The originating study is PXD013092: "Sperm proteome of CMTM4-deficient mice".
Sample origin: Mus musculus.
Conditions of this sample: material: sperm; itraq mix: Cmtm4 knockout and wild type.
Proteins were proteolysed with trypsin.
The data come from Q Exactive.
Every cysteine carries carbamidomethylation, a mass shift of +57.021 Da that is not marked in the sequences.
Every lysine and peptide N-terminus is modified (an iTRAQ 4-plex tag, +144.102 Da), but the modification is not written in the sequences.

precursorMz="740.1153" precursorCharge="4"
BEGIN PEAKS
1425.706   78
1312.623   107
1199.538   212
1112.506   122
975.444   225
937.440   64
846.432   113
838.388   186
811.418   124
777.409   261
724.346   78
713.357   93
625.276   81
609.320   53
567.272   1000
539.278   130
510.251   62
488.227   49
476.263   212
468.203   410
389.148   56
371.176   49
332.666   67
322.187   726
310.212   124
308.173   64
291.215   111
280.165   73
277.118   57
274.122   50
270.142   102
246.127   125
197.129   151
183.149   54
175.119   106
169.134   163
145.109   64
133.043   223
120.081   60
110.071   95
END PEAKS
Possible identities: {"YCVPLCIDGNPVLLSHHNVMGDFR": 0.99}
Modifications: only the fixed ones; Chemical formula: C127[13C]3H201N36[15N]O36S3; Calculated monoisotopic mass: 2956.4268 Da; Share of listed intensity explained: 85%; Source protein: F-actin-capping protein subunit alpha-3 (Capza3, P70190); Protein positions: 59-82; Order not fixed by the main ion series: P4-L5, I7-N10, P11-V12, M20-D22
Assigned peaks: y1 +R = 175.119, y2 +F = 322.187, y5 +MGD = 625.276, y6 +V = 724.346, y7 +N = 838.388, y8 +H = 975.444, y8(2+) = 488.227, y9 +H = 1112.506, y10 +S = 1199.538, y11 +L = 1312.623, y12 +L = 1425.706, y12(2+) = 713.357, y14(2+) +PV = 811.418, b1 +Y = 308.173, b2 +C = 468.203, b3 +V = 567.272, b5 +PL = 777.409, b6 +C = 937.440, a3 = 539.278, int(VP-CO) = 169.134, int(VP) = 197.129, int(LC-CO) = 246.127, int(LC) = 274.122, int(VPL) = 310.212, int(PLC) = 371.176, int(CID) = 389.148, H immonium = 110.071, F immonium = 120.081, C(cam) immonium = 133.043, whole tag = 145.109